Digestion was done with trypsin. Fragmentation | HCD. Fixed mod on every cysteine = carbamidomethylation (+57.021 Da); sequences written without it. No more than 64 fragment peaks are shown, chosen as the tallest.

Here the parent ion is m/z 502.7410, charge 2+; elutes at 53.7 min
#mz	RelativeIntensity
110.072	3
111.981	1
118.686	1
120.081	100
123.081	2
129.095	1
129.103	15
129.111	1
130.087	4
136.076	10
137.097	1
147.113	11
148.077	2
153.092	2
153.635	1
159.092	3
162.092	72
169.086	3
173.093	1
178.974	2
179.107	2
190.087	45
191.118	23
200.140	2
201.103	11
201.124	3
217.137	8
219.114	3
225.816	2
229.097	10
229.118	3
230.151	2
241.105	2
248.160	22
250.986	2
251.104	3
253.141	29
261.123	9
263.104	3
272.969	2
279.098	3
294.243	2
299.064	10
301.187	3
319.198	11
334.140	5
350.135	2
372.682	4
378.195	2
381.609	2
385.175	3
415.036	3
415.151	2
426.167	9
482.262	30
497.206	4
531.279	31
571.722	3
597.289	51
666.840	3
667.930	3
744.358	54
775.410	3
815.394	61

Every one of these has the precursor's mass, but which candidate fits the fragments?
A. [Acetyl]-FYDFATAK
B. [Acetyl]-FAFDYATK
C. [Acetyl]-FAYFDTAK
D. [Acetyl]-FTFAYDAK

B, peptide [Acetyl]-FAFDYATK. Matched ions (b and y): 4 for A, 10 for B, 7 for C and 3 for D.

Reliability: very high
Peak identities:
  147.11 y1 +K
  248.16 y2 +T
  319.20 y3 +A
  482.26 y4 +Y
  597.29 y5 +D
  744.36 y6 +F
  372.68 y6^2+
  815.39 y7 +A
  190.09 b1 +[Acetyl]-F
  261.12 b2 +A
  129.10 y1-18
  130.09 y1-17
  230.15 y2-18
  301.19 y3-18
  162.09 a1
  173.09 int(AT)
  191.12 int(AF-28)
  219.11 int(AF)
  251.10 int(DY-28)
  263.10 int(FD)
  279.10 int(DY)
  334.14 int(AFD)
  350.14 int(DYA)
  426.17 int(FDY)
  497.21 int(AFDY)
  120.08 immonium F
  136.08 immonium Y